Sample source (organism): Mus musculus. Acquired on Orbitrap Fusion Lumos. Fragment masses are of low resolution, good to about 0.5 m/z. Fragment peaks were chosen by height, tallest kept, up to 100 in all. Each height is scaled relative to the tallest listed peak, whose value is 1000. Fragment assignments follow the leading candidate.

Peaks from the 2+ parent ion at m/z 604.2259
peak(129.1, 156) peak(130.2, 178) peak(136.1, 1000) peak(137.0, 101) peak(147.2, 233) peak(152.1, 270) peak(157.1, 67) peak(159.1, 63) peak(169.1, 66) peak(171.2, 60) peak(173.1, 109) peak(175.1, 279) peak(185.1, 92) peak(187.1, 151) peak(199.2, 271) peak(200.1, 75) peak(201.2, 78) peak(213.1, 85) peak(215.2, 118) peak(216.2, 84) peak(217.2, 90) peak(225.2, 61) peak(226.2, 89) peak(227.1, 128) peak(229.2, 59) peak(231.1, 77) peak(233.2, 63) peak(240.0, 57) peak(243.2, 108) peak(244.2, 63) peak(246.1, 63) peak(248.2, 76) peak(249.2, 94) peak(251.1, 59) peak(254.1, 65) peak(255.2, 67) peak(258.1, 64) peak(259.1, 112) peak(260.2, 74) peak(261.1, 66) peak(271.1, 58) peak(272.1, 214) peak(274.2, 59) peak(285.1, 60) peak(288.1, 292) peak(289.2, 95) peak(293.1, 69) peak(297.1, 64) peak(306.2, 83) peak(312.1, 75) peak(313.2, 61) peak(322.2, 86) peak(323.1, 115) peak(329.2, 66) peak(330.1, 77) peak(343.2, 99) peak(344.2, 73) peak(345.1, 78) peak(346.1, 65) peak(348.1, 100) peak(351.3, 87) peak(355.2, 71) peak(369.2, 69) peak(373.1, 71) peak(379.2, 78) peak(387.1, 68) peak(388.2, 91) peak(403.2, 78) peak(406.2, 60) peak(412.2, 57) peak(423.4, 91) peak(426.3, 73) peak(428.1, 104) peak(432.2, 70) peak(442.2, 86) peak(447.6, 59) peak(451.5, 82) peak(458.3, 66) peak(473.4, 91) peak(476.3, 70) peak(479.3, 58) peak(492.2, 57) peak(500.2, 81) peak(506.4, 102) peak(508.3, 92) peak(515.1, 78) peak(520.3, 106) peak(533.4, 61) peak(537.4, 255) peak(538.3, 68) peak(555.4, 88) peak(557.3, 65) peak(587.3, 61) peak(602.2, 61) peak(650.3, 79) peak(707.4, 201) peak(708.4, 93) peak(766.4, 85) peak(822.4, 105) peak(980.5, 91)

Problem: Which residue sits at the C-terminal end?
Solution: Arginine [R].

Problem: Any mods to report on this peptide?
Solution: Yes. Mods: phosphorylation on S1.

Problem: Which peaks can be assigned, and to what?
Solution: b2-H3PO4 = 173.1 | y1 = 175.1 | a2 = 243.2 | b2 = 271.1 | b3-H3PO4 = 288.1 | y2 = 322.2 | b4-H3PO4 = 403.2 | y3-NH3 = 406.2 | y3 = 423.4 | y4-NH3 = 520.3 | y4 = 537.4 | y4+i = 538.3 | p-H3PO4^2 = 555.4 | y5 = 650.3 | y6 = 707.4 | y6+i = 708.4 | y7 = 822.4

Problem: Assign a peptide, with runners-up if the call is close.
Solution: S(+79.97)CDDGLNTFR (99%)